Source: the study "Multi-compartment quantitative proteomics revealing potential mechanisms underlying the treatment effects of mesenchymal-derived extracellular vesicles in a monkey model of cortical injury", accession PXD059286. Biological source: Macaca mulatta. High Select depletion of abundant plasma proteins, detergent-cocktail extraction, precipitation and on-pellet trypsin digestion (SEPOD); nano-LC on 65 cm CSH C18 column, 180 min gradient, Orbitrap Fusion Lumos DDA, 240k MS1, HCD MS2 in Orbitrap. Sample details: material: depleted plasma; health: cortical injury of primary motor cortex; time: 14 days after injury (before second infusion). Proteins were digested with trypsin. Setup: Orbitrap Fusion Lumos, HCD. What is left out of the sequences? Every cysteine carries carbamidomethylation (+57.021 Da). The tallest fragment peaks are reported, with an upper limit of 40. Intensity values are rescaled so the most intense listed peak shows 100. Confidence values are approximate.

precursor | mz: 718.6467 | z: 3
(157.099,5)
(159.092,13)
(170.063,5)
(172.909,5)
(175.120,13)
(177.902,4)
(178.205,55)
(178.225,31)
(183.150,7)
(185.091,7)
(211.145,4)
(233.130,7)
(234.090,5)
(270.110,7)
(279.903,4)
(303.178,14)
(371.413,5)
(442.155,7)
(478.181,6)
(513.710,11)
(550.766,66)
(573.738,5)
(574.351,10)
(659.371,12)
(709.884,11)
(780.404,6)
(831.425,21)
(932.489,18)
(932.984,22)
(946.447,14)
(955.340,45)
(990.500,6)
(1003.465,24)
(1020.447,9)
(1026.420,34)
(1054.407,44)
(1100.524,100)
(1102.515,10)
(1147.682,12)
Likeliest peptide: ECREYCGVPGDGDEELLR 0.90
Modifications: only the fixed ones | Share of listed intensity explained: 58% | Bond coverage: 7 of 17 | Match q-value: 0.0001 | Stretches of unproven order: E1-G7, G12-D13, E14-L17
Ion assignments:
* 157.099 = int GV
* 175.120 = y(1)+
* 270.110 = int PGD
* 442.155 = int PGDGD
* 478.181 = b(7)++
* 550.766 = y(10)++
* 659.371 = y(5)+
* 831.425 = y(7)+
* 946.447 = y(8)+
* 955.340 = b(7)+
* 1003.465 = y(9)+
* 1026.420 = a(8)+
* 1054.407 = b(8)+
* 1100.524 = y(10)+